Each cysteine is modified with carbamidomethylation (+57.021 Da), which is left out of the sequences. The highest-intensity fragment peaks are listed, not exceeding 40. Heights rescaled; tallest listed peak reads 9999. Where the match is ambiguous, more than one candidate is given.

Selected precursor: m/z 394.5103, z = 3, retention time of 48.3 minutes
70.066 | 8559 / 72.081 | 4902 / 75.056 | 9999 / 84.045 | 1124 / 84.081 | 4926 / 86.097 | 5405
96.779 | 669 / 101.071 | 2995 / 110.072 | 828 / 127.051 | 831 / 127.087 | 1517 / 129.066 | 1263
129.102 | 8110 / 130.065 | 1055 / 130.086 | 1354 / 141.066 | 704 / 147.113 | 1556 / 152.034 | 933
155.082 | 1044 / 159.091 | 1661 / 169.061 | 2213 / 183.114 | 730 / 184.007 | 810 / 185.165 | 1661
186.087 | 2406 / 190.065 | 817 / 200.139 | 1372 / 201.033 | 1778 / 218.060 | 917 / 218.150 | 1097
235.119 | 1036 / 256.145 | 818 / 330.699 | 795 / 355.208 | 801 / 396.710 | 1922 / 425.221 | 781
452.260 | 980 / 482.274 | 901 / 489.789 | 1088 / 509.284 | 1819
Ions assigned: y1 (147.113), y2 (218.150), y3 (355.208), y4 (452.260), y5 (509.284), y7²⁺ (396.710), y8²⁺ (425.221), b2 (218.060), y1-H2O (129.102), y1-NH3 (130.086), y2-H2O (200.139), a2 (190.065), Imm-P (70.066), Imm-K-NH3 (84.081), Imm-H (110.072), Imm-W (159.091)
Proposed sequence: GCDGPWGPHAK
Estimated confidence: 99%
Next best: none
Chemical formula: C51H72N16O15S
Theoretical neutral mass: 1180.5084 Da
Mass error: +0.6 ppm
Share of listed intensity explained: 45%
Bond coverage: 8 of 10
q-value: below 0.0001
Neutral mass: 1180.509 Da
Order taken from the database: G1-C2, P5-W6

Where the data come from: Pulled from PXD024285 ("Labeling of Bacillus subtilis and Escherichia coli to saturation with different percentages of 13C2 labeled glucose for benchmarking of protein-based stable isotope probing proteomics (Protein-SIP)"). The study's record names Escherichia coli and Bacillus subtilis subsp. subtilis 6051-HGW. Sample conditions: strain: K12; material: cells; medium: M9 minimal medium with glucose; treatment: glucose-2-13C labeling; dose: 0% 13C2 glucose (natural abundance). enzyme=trypsin. Instrument: Q Exactive Plus (fragmentation by HCD).